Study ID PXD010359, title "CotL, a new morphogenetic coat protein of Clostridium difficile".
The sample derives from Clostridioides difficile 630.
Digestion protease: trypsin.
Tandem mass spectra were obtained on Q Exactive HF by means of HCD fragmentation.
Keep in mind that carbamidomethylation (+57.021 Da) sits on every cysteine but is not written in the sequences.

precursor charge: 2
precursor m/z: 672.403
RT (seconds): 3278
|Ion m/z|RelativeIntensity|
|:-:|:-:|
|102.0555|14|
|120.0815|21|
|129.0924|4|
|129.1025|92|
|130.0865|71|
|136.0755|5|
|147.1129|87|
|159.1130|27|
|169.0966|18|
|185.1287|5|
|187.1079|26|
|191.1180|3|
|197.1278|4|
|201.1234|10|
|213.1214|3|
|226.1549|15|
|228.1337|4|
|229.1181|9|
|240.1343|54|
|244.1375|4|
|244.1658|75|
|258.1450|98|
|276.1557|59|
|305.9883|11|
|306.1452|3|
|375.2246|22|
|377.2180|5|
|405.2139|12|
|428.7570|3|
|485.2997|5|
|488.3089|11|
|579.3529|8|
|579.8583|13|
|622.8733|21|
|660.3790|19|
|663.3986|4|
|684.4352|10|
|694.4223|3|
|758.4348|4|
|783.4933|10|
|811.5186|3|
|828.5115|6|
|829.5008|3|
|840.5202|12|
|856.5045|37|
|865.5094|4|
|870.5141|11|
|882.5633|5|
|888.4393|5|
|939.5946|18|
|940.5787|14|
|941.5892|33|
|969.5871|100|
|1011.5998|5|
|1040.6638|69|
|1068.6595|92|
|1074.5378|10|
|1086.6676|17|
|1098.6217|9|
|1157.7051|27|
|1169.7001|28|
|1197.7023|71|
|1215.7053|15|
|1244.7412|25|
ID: VSAFVRPVLVEK (confident, 99%)
PTMs: none
Elemental formula: C63H106N16O16
Theoretical neutral mass: 1342.7973 Da
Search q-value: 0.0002
Protein match: Homoserine dehydrogenase (hom2, Q186D4)
Observed mass: 1342.791 Da
Stretches of unproven order: V5-R6, P7-V8
Peak labels:
* 969.5871 = b9
* 258.1450 = b3
* 129.1025 = y1-H2O
* 1068.6595 = b10
* 147.1129 = y1
* 130.0865 = y1-NH3
* 1197.7023 = b11
* 1040.6638 = a10
* 276.1557 = y2
* 240.1343 = b3-H2O
* 856.5045 = b8
* 941.5892 = a9
* 1169.7001 = a11
* 1157.7051 = y10
* 159.1130 = a2
* 187.1079 = b2
* 1244.7412 = y11
* 375.2246 = y3
* 120.0815 = immonium F
* 622.8733 = y11(2+)
* 660.3790 = b6
* 939.5946 = y8
* 169.0966 = b2-H2O
* 1086.6676 = y9
* 102.0555 = immonium E
* 405.2139 = b4
* 488.3089 = y4
* 201.1234 = int VE-CO
* 684.4352 = y6
* 229.1181 = int VE
* 579.3529 = y10(2+)
* 828.5115 = a8
* 485.2997 = b9(2+)
* 377.2180 = a4
* 663.3986 = p-H2O(2+)
* 197.1278 = int PV
* 428.7570 = b8(2+)
* 306.1452 = int SAF